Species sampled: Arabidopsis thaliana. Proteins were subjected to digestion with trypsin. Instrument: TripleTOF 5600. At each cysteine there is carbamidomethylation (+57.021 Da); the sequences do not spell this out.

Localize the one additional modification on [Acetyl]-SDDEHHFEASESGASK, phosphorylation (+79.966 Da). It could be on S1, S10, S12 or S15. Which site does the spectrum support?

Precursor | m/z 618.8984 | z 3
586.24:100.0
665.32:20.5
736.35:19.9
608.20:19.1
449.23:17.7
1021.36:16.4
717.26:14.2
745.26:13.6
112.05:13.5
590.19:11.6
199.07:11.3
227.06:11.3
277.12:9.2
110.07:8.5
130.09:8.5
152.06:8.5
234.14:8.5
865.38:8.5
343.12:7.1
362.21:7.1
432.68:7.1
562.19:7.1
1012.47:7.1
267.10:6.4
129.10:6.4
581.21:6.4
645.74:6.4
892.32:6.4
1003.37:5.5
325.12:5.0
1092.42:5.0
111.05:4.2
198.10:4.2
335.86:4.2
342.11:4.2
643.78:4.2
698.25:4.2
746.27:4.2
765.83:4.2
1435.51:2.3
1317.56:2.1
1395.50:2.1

The modification is on S1: [Acetyl]-S[Phospho]DDEHHFEASESGASK. The site that agrees with y8 at 736.35, y9 at 865.38 and y10 at 1012.47 is S1 and not S10. The fragment evidence, y5 at 449.23, y8 at 736.35 and y9 at 865.38, agrees with S1 but not with S12. Modification at S1 explains y2 at 234.14, y5 at 449.23 and y8 at 736.35; modification at S15 does not.

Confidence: 99%
Marked peaks: y2 +SK at 234.14, y4 +GA at 362.21, y5 +S at 449.23, y8 +ASE at 736.35, y9 +E at 865.38, y10 +F at 1012.47, y12²⁺ +HH at 643.78, y14²⁺ +DE at 765.83, y1-H2O at 129.10, b2-H3PO4 at 227.06, b5-H3PO4 at 608.20, b6-H3PO4 at 745.26, b7-H3PO4 at 892.32, b8-H3PO4 at 1021.36, b9-H3PO4 at 1092.42, b12-H3PO4 at 1395.50, b12-H3PO4²⁺ at 698.25, prec-H3PO4³⁺ at 586.24, int. FE at 277.12, immonium H at 110.07